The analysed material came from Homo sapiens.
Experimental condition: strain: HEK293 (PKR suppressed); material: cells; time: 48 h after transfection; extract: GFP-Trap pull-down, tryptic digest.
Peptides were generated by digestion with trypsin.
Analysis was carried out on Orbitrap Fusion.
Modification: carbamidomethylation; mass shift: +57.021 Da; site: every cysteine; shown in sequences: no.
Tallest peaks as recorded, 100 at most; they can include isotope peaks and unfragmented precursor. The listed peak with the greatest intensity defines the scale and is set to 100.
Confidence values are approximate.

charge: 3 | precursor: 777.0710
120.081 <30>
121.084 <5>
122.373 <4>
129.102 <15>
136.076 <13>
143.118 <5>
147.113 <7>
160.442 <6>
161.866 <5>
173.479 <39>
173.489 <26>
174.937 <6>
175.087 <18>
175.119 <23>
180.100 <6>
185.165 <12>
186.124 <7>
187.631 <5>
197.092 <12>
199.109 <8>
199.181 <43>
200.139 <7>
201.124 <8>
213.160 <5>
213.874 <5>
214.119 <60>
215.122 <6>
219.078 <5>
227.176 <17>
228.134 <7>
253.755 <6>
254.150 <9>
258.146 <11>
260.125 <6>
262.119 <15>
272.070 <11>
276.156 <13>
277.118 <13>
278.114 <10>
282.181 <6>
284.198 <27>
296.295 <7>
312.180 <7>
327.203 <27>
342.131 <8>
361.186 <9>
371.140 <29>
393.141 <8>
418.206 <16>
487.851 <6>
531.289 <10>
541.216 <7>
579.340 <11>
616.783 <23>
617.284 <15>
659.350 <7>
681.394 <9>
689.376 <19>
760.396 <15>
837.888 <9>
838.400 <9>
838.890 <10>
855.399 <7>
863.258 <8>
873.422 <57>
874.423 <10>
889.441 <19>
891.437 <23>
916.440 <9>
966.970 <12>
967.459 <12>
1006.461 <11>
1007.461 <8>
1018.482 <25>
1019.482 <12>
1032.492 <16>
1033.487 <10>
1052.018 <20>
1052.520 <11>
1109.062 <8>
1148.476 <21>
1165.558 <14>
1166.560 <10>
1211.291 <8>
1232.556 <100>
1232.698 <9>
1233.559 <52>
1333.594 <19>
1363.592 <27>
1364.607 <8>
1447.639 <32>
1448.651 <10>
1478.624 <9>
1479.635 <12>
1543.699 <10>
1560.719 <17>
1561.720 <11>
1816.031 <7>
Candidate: ILGLTASILNGKCDPEELEEK, near certain
Formula: C100H169N25O36S
Precursor error: +1.2 ppm
Bond coverage: 11 of 20
Organism: Homo sapiens
Observed mass: 2328.191 Da
Order taken from the database: A6-I8, G11-K12, C13-D14, P15-E19
Interpreted peaks:
  129.102 y1-18
  147.113 y1
  199.181 a2
  227.176 b2
  258.146 y2-18
  260.125 int(TAS)
  276.156 y2
  284.198 b3
  342.131 int(DPE)
  873.422 y7
  874.423 y7+i
  916.440 y16^2
  966.970 y17^2
  1052.018 y19^2
  1052.520 y19^2+i
  1148.476 y9
  1333.594 y11
  1447.639 y12
  1448.651 y12+i
  1543.699 y13-17
  1560.719 y13
  1561.720 y13+i